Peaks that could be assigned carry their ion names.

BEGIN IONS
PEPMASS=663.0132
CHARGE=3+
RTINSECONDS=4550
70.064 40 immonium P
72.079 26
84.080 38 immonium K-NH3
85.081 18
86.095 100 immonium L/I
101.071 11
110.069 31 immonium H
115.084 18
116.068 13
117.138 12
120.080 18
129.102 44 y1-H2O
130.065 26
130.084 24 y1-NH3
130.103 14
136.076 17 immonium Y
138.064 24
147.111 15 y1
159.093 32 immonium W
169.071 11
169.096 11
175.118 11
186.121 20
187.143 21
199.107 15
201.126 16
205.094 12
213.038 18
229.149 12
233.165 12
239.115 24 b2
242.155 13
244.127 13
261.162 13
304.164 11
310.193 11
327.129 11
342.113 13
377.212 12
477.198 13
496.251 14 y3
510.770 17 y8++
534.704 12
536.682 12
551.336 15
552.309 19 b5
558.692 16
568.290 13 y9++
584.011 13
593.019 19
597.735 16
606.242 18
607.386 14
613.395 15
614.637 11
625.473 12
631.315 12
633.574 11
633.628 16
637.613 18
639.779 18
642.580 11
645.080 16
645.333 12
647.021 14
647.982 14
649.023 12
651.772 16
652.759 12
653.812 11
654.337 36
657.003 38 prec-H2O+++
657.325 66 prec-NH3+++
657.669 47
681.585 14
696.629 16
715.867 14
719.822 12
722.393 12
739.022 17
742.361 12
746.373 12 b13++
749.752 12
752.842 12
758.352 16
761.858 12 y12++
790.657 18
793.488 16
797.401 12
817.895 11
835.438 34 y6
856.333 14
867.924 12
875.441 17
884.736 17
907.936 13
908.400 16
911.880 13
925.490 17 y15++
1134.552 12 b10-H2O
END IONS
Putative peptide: HTLLSWNDGKPELWYK (confidence 50%)
Measured neutral mass: 1986.018 Da

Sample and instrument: Species of origin: Haloferax mediterranei ATCC 33500. Experimental condition: strain: R-4 (ATCC 33500); material: membrane fraction (detergent micelles); genotype: wild type; treatment: anaerobic with 50 mM nitrate (denitrifying); time: 6 days anaerobic incubation; medium: 20% salt water with 0.5% yeast extract; extract: Triton X-100 solubilised membrane proteins; method: reversed-phase peptide LC, positive ESI QTOF, Auto MS/MS. For digestion, trypsin was used. For these spectra the fragmentation method was CID.